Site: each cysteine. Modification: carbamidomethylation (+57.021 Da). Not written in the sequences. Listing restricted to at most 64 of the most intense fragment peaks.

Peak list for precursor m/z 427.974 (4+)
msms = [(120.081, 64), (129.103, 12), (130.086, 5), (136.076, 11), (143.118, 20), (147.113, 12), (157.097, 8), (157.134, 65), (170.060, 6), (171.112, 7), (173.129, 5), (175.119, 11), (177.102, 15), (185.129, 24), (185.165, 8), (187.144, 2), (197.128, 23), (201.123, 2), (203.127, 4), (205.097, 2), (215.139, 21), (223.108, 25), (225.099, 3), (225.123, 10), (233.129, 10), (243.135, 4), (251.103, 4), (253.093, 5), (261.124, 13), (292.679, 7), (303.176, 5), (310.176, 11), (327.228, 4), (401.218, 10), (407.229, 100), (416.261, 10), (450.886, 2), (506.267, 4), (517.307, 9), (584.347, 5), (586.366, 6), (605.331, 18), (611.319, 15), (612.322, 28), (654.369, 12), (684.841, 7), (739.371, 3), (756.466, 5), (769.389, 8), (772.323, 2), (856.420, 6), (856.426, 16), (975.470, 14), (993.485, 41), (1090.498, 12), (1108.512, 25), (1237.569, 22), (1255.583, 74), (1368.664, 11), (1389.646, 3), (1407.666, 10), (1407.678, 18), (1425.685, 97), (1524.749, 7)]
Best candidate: ALVGLFDHSDHTLQR
P(correct): 0.99
Modified residues: none
Formula: C75H117N23O23
Calculated mass: 1707.8693 Da
Backbone bonds with an ion: 13 of 14
Observed mass: 1707.867 Da
Peaks accounted for:
120.081,imm F
129.103,internal VG-CO
143.118,internal GL-CO
157.097,internal VG
157.134,a2
171.112,internal GL
175.119,y1
185.129,b2
187.144,internal TL-CO
197.128,internal TL-H2O
215.139,internal TL
225.099,internal HS
253.093,internal DH
303.176,y2
416.261,y3
517.307,y4
654.369,y5
684.841,y11²⁺
769.389,y6
856.426,y7
975.470,y8-H2O
993.485,y8
1090.498,y9-H2O
1108.512,y9
1237.569,y10-H2O
1255.583,y10
1368.664,y11
1407.678,y12-H2O
1425.685,y12
1524.749,y13

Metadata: organism=Arabidopsis thaliana. Experimental condition: strain: Col-0; material: root; treatment: biotin 150 µM, 1 h; extract: streptavidin pull-down of biotinylated proteins. Proteolysis: trypsin. Acquisition was done on Q Exactive HF. The peak lists were processed by MaxQuant, which moves fragments of known charge to their 1+ m/z.